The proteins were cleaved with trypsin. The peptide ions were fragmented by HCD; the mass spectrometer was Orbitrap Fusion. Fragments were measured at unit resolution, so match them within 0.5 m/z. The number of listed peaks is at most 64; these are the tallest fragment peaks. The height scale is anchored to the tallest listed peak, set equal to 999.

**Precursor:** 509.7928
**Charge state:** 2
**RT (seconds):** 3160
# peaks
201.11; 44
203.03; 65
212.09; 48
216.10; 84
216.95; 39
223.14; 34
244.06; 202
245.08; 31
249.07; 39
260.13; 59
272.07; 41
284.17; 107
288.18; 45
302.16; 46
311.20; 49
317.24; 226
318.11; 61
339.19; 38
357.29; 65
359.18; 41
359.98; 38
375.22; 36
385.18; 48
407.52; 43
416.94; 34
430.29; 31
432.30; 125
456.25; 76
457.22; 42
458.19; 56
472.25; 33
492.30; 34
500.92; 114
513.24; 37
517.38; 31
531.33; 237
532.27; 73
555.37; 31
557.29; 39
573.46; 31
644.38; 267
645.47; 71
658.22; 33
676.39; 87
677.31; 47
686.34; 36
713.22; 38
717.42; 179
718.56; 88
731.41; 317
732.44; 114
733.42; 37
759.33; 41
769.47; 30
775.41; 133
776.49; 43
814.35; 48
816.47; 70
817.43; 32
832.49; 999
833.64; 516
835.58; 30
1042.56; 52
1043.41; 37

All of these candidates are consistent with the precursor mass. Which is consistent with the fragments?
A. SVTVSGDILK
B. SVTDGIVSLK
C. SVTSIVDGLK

Candidate C. Match counts for b and y ions: 7 for A, 7 for B and 11 for C.

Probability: 99%
Peak annotations: b3+ = 288.18 | y3+ = 317.24 | b4+ = 375.22 | y4+ = 432.30 | prec-H2O++ = 500.92 | y5-H2O+ = 513.24 | y5+ = 531.33 | y5+ M+1 = 532.27 | y6+ = 644.38 | y6+ M+1 = 645.47 | y7+ = 731.41 | y7+ M+1 = 732.44 | b8+ = 759.33 | y8+ = 832.49 | y8+ M+1 = 833.64